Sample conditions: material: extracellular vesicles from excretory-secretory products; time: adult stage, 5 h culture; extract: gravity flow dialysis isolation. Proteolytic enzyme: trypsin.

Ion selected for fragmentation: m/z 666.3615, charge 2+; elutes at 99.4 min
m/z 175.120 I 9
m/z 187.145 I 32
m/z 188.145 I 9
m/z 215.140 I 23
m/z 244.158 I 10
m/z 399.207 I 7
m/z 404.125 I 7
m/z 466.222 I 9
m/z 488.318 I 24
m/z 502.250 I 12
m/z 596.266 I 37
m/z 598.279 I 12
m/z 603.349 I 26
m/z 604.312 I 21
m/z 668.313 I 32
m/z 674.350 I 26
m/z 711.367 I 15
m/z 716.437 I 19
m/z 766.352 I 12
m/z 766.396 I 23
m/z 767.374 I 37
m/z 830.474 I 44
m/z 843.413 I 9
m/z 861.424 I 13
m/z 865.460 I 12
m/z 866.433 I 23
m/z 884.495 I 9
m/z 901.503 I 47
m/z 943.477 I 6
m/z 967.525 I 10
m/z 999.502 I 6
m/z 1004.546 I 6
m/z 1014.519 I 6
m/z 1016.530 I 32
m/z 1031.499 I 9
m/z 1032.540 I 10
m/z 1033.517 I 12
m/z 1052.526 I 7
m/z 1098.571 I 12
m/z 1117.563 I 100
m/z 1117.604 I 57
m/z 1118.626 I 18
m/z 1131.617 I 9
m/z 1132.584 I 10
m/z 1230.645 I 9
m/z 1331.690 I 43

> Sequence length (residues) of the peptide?
It contains 12 residues.

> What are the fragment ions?
  175.120 y1
  488.318 y4
  603.349 y5
  716.437 y6
  830.474 y7
  901.503 y8
  1016.530 y9
  1117.604 y10
  1230.645 y11
  215.140 b2
  502.250 b5
  884.495 y8-NH3
  999.502 y9-NH3
  598.279 b6-H2O
  711.367 b7-H2O
  187.145 a2

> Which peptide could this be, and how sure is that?
TITDANLDSILR
ID confidence: confident, 99%

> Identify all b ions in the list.
b2 and b5.

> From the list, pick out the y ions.
y1, y4, y5, y6, y7, y8, y9, y10 and y11.

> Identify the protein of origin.
Filamin-A (D915_003281, A0A4E0RHS8), residues 713 to 724.